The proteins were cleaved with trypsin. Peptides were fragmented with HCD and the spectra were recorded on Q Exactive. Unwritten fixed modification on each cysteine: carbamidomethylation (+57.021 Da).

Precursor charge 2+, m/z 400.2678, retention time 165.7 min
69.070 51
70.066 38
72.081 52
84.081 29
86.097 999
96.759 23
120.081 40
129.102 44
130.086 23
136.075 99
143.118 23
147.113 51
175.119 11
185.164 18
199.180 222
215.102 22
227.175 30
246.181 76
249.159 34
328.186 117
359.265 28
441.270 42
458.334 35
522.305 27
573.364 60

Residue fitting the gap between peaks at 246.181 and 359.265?
Observed 113.084, residue mass 113.084, matched to leucine or isoleucine (L/I).

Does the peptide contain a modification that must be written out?
Nope.

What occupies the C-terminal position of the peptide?
Lysine (K)

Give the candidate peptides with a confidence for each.
- ILDVIVK (99%)

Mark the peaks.
72.081 → V immonium
84.081 → K-NH3 immonium
86.097 → L/I immonium
129.102 → y1-H2O
130.086 → y1-NH3
147.113 → y1
199.180 → a2
215.102 → int DV
227.175 → b2
246.181 → y2
328.186 → int LDV
359.265 → y3
441.270 → b4
458.334 → y4
573.364 → y5

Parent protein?
Ubiquilin (TRIADDRAFT_63757, B3RS95, Trichoplax adhaerens), residues 8 to 14.

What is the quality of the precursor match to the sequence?
By calculation the m/z is 400.2680, which means an error of -0.6 ppm.